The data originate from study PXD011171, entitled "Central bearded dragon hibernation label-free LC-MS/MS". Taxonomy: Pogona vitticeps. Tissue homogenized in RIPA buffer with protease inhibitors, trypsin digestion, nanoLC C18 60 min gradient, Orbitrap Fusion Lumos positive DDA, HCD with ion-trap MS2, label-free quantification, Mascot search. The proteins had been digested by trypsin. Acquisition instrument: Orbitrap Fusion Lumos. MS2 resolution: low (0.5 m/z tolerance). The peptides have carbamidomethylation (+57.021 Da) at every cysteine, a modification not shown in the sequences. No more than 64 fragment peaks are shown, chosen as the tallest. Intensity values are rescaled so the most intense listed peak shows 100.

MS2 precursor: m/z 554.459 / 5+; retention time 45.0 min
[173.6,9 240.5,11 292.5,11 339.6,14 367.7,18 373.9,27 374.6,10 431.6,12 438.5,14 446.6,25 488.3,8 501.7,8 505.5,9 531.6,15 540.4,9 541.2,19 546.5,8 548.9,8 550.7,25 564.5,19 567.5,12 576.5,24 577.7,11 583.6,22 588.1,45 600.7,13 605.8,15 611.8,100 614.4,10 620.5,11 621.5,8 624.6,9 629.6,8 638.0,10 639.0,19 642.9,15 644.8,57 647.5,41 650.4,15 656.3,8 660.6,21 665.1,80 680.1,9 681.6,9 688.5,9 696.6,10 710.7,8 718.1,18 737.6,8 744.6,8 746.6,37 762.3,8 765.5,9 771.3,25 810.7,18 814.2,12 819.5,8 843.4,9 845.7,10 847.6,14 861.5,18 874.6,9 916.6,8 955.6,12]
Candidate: LSEKCDSSLEKDEDASLDYHAISR
Assignment confidence: 0.99
Chemical formula: C114H182N32O46S
Calculated monoisotopic mass: 2767.2607 Da
Intensity explained: 12%
Cleavages seen: 6 of 23
Protein match: Ankyrin-2 isoform X1 (ANK2, A0ABM5GJJ7)
Residues: 2340-2363
Observed mass: 2767.259 Da
Order not fixed by the main ion series: L1-D14, S16-L17, A21-R24
Identified fragments:
  446.6 y4
  583.6 y5 +H
  746.6 y6 +Y
  861.5 y7 +D
  431.6 y7^2+
  531.6 y9^2+ +SL
  546.5 b14^3+